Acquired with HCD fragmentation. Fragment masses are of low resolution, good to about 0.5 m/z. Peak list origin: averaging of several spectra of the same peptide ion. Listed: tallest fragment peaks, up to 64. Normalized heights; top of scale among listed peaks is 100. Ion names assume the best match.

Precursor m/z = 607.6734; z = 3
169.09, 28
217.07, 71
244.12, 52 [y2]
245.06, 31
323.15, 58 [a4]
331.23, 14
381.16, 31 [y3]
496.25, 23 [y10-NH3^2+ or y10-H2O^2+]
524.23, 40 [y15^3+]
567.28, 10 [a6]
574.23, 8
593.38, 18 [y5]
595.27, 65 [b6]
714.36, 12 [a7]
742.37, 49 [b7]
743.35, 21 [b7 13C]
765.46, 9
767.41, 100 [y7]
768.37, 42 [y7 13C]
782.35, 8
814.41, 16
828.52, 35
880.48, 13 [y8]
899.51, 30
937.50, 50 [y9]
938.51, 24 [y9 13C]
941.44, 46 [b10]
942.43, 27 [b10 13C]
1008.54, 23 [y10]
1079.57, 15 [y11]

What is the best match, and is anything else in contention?
PGPVPFFAAGISSVLHPK (confidence 99%)